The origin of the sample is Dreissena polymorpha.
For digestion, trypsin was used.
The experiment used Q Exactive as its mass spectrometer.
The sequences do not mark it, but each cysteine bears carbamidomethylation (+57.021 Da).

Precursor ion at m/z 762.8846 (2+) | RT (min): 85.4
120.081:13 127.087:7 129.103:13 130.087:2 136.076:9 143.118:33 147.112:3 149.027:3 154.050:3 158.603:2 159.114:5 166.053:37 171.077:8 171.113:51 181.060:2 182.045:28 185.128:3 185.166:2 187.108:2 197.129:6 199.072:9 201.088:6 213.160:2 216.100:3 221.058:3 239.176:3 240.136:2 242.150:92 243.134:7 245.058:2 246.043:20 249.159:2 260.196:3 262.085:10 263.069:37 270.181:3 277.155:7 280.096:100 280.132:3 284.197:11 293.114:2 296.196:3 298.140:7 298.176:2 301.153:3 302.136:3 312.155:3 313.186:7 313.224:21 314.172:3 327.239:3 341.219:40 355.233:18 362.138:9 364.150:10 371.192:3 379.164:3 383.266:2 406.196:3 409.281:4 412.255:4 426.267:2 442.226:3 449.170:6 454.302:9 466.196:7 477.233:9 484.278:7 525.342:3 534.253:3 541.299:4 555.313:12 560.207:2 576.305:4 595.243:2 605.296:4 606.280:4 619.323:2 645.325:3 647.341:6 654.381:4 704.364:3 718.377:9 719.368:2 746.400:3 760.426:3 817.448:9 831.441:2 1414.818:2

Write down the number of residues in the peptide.
Residue count: 14.

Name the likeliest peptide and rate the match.
AVAVIAEYLESVNM[+15.9949] (0.99)

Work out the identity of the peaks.
y1 166.053; y2 280.096; y3 379.164; y4 466.196; y5 595.243; b2 171.113; b3 242.150; b4 341.219; b5 454.302; b6 525.342; b7 654.381; b8 817.448; y2-CH4SO 216.100; y2-H2O 262.085; y2-NH3 263.069; y3-NH3 362.138; y4-NH3 449.170; a2 143.118; a4 313.224; int(SV-CO) 159.114; int(IA) 185.128; int(VI-CO) 185.166; int(SV) 187.108; int(AE) 201.088; int(VI) 213.160; int(LE) 243.134; int(YL-CO) 249.159; int(VAV) 270.181; int(YL) 277.155; int(AVI) 284.197; int(EY) 293.114; int(SVN) 301.153; int(IAE) 314.172; int(AVIA) 355.233; int(AEY) 364.150; int(VAVI) 383.266; int(EYL) 406.196; int(IAEY) 477.233; imm. Y 136.076

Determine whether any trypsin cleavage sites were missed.
No, none.

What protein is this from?
Profilin (DPMN_048050, A0A9D4I3M4), residues 122 to 135.

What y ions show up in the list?
y1, y2, y3, y4 and y5.

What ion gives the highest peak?
The peak at m/z 280.096 comes from y2, that is, the last 2 residues (NM), charge 1+.